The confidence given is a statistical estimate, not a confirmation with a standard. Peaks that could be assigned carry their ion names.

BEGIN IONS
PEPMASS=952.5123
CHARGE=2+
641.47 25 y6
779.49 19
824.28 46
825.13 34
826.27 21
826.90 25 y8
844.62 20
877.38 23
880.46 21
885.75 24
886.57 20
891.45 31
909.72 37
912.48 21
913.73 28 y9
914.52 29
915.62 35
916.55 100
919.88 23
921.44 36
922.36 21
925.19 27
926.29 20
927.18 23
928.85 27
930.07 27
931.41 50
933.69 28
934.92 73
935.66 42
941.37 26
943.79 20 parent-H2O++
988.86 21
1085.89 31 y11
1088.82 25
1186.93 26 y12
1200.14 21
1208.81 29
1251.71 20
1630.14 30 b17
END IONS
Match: VALLSYATGDSNAGPLVQK
Confidence: fairly high
Runners-up: -
Chemical formula: C84H138N22O28; Bond coverage: 6 of 18; Source protein: Phosphate acetyltransferase (SELMODRAFT_91864, D8RE38); Protein positions: 197-215; Taxon: Selaginella moellendorffii; Measured neutral mass: 1903.010 Da; Residues the ladder does not order: V1-A7, G9-D10, N12-A13, G14-V17, Q18-K19

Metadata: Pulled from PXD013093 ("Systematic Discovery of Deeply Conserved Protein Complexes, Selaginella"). The sample was sourced from Selaginella moellendorffii. Digestion: trypsin. Measured on Orbitrap Fusion Lumos. MS2 resolution: low (0.5 m/z tolerance).